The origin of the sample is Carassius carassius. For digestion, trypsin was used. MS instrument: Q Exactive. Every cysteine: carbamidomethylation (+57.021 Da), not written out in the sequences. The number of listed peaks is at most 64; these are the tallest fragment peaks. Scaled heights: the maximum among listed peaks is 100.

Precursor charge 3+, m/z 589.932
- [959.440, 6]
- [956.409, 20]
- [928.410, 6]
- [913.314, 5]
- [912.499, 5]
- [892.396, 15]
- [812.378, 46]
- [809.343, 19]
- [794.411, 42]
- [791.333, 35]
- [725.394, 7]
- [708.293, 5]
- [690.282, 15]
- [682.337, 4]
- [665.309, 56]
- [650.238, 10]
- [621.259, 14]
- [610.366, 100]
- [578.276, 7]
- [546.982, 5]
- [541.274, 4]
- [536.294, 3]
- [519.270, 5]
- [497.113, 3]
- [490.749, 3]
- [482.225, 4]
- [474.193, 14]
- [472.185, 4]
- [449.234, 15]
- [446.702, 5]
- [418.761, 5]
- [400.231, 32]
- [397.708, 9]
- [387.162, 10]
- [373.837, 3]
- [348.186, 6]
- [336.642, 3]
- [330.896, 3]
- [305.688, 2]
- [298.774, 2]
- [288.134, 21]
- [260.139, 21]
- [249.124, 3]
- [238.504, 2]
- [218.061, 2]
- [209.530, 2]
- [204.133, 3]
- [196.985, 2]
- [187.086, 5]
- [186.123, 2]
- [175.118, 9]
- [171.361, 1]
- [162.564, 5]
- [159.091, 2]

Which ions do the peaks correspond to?
665.309 = y7, 812.378 = y8, 791.333 = b7-H2O, 956.409 = b8, 809.343 = b7, 690.282 = b6-H2O, 449.234 = y5, 621.259 = b5, 474.193 = b4, 387.162 = b3, 578.276 = y6, 959.440 = y9, 928.410 = a8, 348.186 = y4, 708.293 = b6, 204.133 = y2, 249.124 = int TF, 186.123 = y2-H2O

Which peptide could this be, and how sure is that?
RDDSFSTFFSETGSGK
Estimated confidence: high, 99%

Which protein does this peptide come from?
Tubulin alpha chain (LOC113107705, A0A6P6PYE0, Carassius auratus), residues 45 to 60.

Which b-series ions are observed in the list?
b3, b4, b5, b6, b7 and b8.

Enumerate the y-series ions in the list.
y2, y4, y5, y6, y7, y8 and y9.